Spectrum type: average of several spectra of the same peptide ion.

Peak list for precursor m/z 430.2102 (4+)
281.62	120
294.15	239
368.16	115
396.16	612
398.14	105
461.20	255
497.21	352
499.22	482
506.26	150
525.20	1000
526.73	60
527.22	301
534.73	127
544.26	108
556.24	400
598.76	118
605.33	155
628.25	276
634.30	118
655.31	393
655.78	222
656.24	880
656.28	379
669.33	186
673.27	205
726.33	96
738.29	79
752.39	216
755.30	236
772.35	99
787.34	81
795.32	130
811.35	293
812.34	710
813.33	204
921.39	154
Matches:
1. QFHEMVGHFVDIMK, probability 90%
Monoisotopic mass: 1716.8116 Da
Cleavages seen: 5 of 13
Labelled peaks: b4-NH3 = 525.20; b5-NH3 = 656.24; b7-NH3 = 812.34; b3-NH3 = 396.16; int(HFVD) = 499.22; b11-H2O²⁺ = 655.31; int(HEMV) = 497.21; b7-H2O = 811.35; y5-H2O²⁺ = 294.15; b6-NH3 = 755.30; b11-NH3²⁺ = 655.78; y6 = 752.39; b5 = 673.27; b7-NH3 M+1 = 813.33; y5 = 605.33; y4 = 506.26; int(HEM) = 398.14; b6 = 772.35

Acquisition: Organism of origin: Zea mays. The spectra were recorded with CID fragmentation.